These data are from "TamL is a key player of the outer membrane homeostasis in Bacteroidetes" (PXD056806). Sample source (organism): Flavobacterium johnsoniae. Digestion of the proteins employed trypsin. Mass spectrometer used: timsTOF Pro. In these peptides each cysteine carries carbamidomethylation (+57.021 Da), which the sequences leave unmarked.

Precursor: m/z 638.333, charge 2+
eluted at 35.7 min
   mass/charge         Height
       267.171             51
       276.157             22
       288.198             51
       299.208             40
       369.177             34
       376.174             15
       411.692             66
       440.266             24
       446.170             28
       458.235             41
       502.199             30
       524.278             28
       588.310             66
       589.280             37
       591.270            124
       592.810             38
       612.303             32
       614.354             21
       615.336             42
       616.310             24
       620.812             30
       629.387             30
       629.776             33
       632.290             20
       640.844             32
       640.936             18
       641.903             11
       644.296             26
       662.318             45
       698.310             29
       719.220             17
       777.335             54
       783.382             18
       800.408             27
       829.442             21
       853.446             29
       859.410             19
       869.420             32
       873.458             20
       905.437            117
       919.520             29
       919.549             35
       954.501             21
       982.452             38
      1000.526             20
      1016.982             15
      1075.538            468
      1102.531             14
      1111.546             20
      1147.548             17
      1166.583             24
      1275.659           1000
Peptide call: TVGLKDAWEEK
Est. probability: 99%
Monoisotopic mass: 1274.6507 Da
Matched intensity: 63%
Bond coverage: 6 of 10
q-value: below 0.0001
Annotation: 1275.659 (precursor), 1075.538 (y9), 591.270 (y4), 905.437 (y7), 777.335 (y6), 662.318 (y5), 299.208 (int(GLK)), 853.446 (b8-H2O), 644.296 (y5-H2O), 276.157 (y2), 614.354 (b6), 1111.546 (b10-H2O), 1000.526 (b9)